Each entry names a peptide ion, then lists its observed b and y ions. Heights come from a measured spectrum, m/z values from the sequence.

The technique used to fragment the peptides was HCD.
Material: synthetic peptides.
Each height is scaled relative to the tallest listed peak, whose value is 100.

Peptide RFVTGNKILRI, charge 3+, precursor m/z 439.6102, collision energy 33
* 401.287 -> 100 y3
* 514.371 -> 73 y4
* 561.314 -> 34 b5
* 288.203 -> 31 y2
* 675.357 -> 28 b6
* 403.245 -> 24 b3
* 504.293 -> 14 b4
* 642.466 -> 13 y5
* 304.177 -> 12 b2
* 803.452 -> 10 b7
* 458.772 -> 6 b8++
* 321.737 -> 4 y5++
* 813.531 -> 4 y7
* 756.509 -> 3 y6
* 132.102 -> 2 y1
* 914.578 -> 2 y8
* 378.758 -> 1 y6++
* 407.269 -> 1 y7++
* 457.793 -> 1 y8++

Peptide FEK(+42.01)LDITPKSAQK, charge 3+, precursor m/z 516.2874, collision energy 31
* 658.388 -> 100 y6
* 635.872 -> 70 y11++
* 550.819 -> 42 y10++
* 447.224 -> 38 b3
* 329.698 -> 36 y6++
* 987.547 -> 35 y9
* 759.436 -> 33 y7
* 675.335 -> 31 b5
* 277.118 -> 25 b2
* 494.277 -> 22 y9++
* 700.393 -> 22 y12++
* 433.241 -> 19 y4
* 147.113 -> 18 y1
* 872.520 -> 17 y8
* 1100.631 -> 15 y10
* 380.222 -> 14 y7++
* 436.764 -> 12 y8++
* 561.336 -> 10 y5
* 560.308 -> 7 b4
* 788.419 -> 7 b6
* 275.171 -> 4 y2
* 346.208 -> 4 y3
* 338.171 -> 3 b5++
* 445.237 -> 3 b7++
* 889.467 -> 3 b7

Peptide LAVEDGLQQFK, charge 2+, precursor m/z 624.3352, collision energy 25
* 185.128 -> 100 b2
* 964.473 -> 69 y8
* 532.275 -> 64 y9++
* 835.431 -> 58 y7
* 1063.542 -> 46 y9
* 284.197 -> 36 b3
* 720.404 -> 29 y6
* 550.298 -> 18 y4
* 294.181 -> 17 y2
* 413.239 -> 15 b4
* 422.240 -> 15 y3
* 1134.579 -> 13 y10
* 147.113 -> 10 y1
* 528.266 -> 9 b5
* 567.793 -> 7 y10++
* 663.382 -> 6 y5
* 482.740 -> 5 y8++
* 585.288 -> 3 b6
* 698.372 -> 3 b7
* 954.489 -> 3 b9
* 826.430 -> 2 b8
* 1101.557 -> 2 b10

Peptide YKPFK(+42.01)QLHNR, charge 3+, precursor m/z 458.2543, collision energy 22
* 541.299 -> 100 y8++
* 292.166 -> 12 b2
* 419.238 -> 3 y6++
* 426.221 -> 3 y3
* 175.119 -> 2 y1
* 492.772 -> 2 y7++
* 605.346 -> 2 y9++
* 289.162 -> 1 y2
* 539.305 -> 1 y4

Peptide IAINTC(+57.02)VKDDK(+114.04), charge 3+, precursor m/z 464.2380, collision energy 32
* 185.128 -> 100 b2
* 979.451 -> 45 y7
* 619.305 -> 33 y4
* 878.404 -> 28 y6
* 490.229 -> 27 y7++
* 718.373 -> 23 y5
* 1093.494 -> 22 y8
* 261.156 -> 18 y1
* 376.183 -> 10 y2
* 491.210 -> 10 y3
* 298.213 -> 4 b3
* 439.705 -> 3 y6++
* 603.793 -> 2 y9++
* 513.303 -> 1 b5